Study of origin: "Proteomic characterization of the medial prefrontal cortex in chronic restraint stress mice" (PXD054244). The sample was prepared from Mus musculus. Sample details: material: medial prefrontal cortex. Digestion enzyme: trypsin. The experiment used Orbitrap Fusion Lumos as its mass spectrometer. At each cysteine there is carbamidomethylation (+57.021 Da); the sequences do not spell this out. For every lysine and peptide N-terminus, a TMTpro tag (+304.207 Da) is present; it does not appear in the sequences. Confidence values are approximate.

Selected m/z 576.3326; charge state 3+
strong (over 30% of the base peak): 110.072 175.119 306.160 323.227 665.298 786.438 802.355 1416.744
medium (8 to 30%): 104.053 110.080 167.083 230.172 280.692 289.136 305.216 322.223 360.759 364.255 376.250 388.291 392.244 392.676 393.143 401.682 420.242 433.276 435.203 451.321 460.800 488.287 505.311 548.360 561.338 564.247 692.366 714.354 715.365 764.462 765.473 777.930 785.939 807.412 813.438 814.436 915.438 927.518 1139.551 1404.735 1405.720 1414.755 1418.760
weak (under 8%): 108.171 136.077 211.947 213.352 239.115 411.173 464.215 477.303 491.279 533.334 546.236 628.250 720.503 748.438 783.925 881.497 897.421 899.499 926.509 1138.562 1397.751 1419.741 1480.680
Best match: QQMDAELRK
Conf.: fairly high, 90%
Close rivals: nothing close
PTMs: only the fixed ones
Error: +3.9 ppm
Explained intensity: 12%
Cleavages seen: 6 of 8
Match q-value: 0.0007
Source protein: Voltage-dependent P/Q-type calcium channel subunit alpha-1A (Cacna1a, P97445)
Order not shown by the fragments: A5-E6, L7-R8
What each peak is: 104.053 -> imm(M), 305.216 -> cleaved tag, 360.759 -> y3^2+, 433.276 -> b1, 451.321 -> y1, 460.800 -> y5^2+, 533.334 -> a2, 561.338 -> b2, 692.366 -> b3, 720.503 -> y3, 807.412 -> b4